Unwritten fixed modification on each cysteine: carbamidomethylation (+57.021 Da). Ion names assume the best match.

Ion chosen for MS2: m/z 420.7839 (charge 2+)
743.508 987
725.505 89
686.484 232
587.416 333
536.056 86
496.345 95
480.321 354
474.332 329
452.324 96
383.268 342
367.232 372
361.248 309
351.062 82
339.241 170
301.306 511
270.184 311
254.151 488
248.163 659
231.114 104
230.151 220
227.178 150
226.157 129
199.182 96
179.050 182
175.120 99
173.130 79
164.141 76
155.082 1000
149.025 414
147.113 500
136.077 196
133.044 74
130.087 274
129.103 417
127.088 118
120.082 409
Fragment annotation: 147.113 = y1 +K; 248.163 = y2 +T; 361.248 = y3 +L; 474.332 = y4 +L; 587.416 = y5 +I; 686.484 = y6 +V; 743.508 = y7 +G; 155.082 = b2 +PG; 254.151 = b3 +V; 367.232 = b4 +I; 480.321 = b5 +L; 129.103 = y1-H2O; 130.087 = y1-NH3; 230.151 = y2-H2O; 725.505 = y7-H2O; 127.088 = a2; 226.157 = a3; 339.241 = a4; 452.324 = a5; 199.182 = int IL-CO; 227.178 = int IL; 270.184 = int GVI; 383.268 = int GVIL
Rank 1: PGVILLTK
Est. probability: 99%
Formula: C40H73N9O10
Monoisotopic mass: 839.5480 Da
Precursor mass error: +6.2 ppm
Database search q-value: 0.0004
Source protein: C-C motif chemokine 18 (CCL18, P55774)
Protein's organism: Homo sapiens
Measured neutral mass: 839.553 Da
Order not fixed by the main ion series: none

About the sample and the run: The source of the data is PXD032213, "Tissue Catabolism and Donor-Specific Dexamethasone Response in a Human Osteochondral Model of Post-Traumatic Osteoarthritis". Organism(s): Homo sapiens. Sample conditions: material: explant culture medium; clinical group: normal (Collins grade 0-1); treatment: mechanical injury + TNF-alpha/IL-6/sIL-6R; dose: 60% strain impact; 25 ng/mL TNF-alpha + 50 ng/mL IL-6 + 250 ng/mL sIL-6R; time: pooled medium days 3-21; medium: low-glucose phenol red-free DMEM. Enzyme used for proteolysis: trypsin. MS2 spectra: HCD, acquired on Q Exactive HF-X.